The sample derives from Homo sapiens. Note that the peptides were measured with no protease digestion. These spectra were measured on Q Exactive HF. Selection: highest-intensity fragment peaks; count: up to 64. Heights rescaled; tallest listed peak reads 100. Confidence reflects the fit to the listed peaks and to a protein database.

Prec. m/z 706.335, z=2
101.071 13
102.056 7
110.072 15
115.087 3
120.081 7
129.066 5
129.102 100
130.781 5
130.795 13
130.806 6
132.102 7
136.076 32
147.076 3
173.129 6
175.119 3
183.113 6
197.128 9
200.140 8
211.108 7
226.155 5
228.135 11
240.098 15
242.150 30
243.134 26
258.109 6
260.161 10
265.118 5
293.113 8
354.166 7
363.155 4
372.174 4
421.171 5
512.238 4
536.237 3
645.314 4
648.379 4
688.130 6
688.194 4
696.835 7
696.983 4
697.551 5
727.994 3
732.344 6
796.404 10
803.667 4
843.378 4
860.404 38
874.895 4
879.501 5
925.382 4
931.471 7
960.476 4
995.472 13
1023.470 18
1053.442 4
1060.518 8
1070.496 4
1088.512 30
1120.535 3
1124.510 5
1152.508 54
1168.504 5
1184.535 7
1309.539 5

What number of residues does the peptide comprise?
It has 11 residues.

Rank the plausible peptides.
LNNM(ox)RSQYEQL [very strong, 99%]

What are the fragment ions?
101.071 imm. Q; 102.056 imm. E; 132.102 y1; 136.076 imm. Y; 200.140 a2; 211.108 b2-NH3; 228.135 b2; 242.150 y2-H2O; 243.134 y2-NH3; 260.161 y2; 372.174 y3-NH3; 421.171 int. QYE; 512.238 b8^2; 645.314 b5; 732.344 b6; 796.404 b7-CH4SO; 843.378 b7-NH3; 860.404 b7; 995.472 a8; 1023.470 b8; 1070.496 y8; 1088.512 b9-CH4SO; 1120.535 y9-CH4SO; 1124.510 a9; 1152.508 b9; 1184.535 y9

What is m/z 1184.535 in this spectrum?
At m/z 1184.535 the ion is y9, which denotes the last 9 residues (NMRSQYEQL), charge 1+.

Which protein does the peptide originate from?
Keratin, type I cytoskeletal 10 (KRT10, P13645), residues 318 to 328.